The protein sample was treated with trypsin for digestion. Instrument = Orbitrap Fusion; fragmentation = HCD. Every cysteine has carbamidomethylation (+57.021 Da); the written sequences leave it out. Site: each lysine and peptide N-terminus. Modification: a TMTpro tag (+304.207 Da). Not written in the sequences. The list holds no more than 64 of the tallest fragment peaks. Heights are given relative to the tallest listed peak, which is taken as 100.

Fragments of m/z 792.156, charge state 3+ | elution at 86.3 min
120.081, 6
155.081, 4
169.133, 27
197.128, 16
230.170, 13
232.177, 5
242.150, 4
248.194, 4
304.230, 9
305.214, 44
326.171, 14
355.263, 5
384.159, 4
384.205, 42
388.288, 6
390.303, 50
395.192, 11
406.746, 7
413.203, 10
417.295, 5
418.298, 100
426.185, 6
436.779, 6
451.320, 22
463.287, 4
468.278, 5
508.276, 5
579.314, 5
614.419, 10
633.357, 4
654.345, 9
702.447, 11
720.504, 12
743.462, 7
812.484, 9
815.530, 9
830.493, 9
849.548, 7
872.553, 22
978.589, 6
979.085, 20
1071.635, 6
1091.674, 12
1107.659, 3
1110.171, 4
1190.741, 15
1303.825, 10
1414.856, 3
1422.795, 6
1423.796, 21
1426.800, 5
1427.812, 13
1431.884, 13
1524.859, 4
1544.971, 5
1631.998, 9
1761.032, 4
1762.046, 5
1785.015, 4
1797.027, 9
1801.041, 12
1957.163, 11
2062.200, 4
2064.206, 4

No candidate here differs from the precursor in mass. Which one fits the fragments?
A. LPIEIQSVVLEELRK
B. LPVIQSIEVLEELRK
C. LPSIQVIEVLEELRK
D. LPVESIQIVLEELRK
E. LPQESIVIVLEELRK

Which one? D, LPVESIQIVLEELRK. The matched b and y ions number 9 for A, 11 for B, 10 for C, 18 for D and 11 for E.

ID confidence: 0.99
Labelled peaks: 169.133: internal PV-CO | 197.128: internal PV | 242.150: internal IQ | 305.214: tag ion | 326.171: internal PVE | 390.303: a1 | 413.203: internal PVES | 418.298: b1 | 451.320: y1 | 614.419: b3 | 654.345: internal PVESIQ | 720.504: y3 | 743.462: b4 | 812.484: b5-H2O | 830.493: b5 | 849.548: y4 | 978.589: y5 | 979.085: y14 2+ | 1071.635: b7 | 1091.674: y6 | 1190.741: y7 | 1303.825: y8 | 1414.856: y9-NH3 | 1431.884: y9 | 1544.971: y10 | 1631.998: y11 | 1761.032: y12 | 1762.046: y12 isotope | 1957.163: y14